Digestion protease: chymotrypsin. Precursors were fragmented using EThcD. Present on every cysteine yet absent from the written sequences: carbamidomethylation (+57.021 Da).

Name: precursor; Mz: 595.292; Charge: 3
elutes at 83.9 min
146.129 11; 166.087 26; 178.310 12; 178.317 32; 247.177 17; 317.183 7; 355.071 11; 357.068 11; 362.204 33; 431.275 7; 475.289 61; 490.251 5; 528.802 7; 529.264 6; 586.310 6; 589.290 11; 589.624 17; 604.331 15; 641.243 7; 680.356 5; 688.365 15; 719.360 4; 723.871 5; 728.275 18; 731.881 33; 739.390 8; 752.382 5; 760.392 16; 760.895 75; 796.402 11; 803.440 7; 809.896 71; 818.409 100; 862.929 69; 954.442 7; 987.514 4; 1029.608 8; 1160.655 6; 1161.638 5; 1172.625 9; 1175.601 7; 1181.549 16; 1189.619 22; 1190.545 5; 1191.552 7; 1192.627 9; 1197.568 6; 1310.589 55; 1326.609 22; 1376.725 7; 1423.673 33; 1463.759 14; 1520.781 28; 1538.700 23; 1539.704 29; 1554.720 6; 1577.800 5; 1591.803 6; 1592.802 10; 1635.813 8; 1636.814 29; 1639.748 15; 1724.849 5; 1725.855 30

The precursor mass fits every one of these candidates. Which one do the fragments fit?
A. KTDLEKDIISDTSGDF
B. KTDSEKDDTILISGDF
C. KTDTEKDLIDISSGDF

A

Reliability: near certain
Labelled peaks:
- 166.087: y(1)
- 641.243: y(6)
- 728.275: y(7)
- 954.442: y(9)
- 1197.568: y(11)
- 1326.609: y(12)
- 1554.720: y(14)
- 1181.549: z(11)
- 1310.589: z(12)
- 1423.673: z(13)
- 1538.700: z(14)
- 1639.748: z(15)
- 528.802: b(9)^2+
- 680.356: b(12)^2+
- 723.871: b(13)^2+
- 752.382: b(14)^2+
- 809.896: b(15)^2+
- 146.129: c(1)
- 247.177: c(2)
- 362.204: c(3)
- 475.289: c(4)
- 604.331: c(5)
- 1160.655: c(10)
- 1376.725: c(12)
- 1463.759: c(13)
- 1520.781: c(14)
- 760.895: c(14)^2+
- 1635.813: c(15)
- 818.409: c(15)^2+
- 1539.704: z(14)+H
- 317.183: a(3)
- 589.290: precursor-H2O^3+
- 589.624: precursor-H2O^3+ isotope